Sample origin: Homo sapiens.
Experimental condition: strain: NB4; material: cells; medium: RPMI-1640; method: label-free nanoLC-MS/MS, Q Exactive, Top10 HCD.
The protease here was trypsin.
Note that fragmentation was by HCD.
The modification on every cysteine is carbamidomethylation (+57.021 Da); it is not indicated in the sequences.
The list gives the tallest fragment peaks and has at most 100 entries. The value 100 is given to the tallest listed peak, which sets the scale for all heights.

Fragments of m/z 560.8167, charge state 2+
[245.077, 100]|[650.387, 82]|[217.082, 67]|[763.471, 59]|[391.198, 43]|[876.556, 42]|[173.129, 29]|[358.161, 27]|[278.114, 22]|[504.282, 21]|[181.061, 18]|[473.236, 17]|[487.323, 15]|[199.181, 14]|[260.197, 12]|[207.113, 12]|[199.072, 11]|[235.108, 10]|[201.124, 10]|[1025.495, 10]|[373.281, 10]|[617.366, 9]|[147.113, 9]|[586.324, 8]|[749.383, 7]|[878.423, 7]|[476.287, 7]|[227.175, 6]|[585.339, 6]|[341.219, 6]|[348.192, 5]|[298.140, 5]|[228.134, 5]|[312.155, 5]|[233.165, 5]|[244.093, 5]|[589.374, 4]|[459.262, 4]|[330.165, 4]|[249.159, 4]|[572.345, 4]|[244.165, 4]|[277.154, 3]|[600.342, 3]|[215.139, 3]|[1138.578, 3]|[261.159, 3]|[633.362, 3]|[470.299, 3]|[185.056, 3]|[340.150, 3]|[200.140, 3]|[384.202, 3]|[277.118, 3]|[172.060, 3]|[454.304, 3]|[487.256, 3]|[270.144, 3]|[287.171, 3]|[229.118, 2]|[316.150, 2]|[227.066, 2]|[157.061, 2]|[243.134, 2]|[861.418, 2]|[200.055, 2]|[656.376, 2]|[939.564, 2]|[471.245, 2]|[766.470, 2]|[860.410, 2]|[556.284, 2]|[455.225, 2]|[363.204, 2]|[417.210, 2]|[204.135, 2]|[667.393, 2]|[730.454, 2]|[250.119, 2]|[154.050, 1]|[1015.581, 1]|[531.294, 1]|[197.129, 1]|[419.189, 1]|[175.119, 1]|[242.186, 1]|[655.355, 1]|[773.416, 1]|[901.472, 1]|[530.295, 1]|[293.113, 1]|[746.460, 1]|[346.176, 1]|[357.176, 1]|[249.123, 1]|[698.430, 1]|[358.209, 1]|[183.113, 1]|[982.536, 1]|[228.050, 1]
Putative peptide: DQ[Deamidated]LIYNLLK
Est. probability: 99%
Alternative assignments: none close
PTMs: deamidation on Q2 | Elemental formula: C52H85N11O16 | Monoisotopic mass: 1119.6176 Da | Error: +1.1 ppm | Matched intensity: 67% | Bonds covered: 7 of 8 | Source protein: L-lactate dehydrogenase A chain (LDHA, P00338) | Organism: Homo sapiens | Neutral mass: 1119.619 Da | Order taken from the database: D1-Q2
Labelled peaks:
147.113 y1
199.181 internal LI-CO
200.140 internal NL-CO
215.139 internal Q[Deamidated]L-CO
217.082 a2
227.066 b2-H2O
227.175 internal LI
228.050 b2-NH3
228.134 internal NL
242.186 y2-H2O
243.134 internal Q[Deamidated]L
244.165 y4^2
245.077 b2
249.159 internal IY-CO
250.119 internal YN-CO
260.197 y2
277.154 internal IY
278.114 internal YN
330.165 a3
340.150 b3-H2O
341.219 internal NLL
358.161 b3
373.281 y3
391.198 internal IYN
470.299 y4-NH3
471.245 b4
487.323 y4
504.282 internal LIYN
633.362 y5-NH3
650.387 y5
763.471 y6
876.556 y7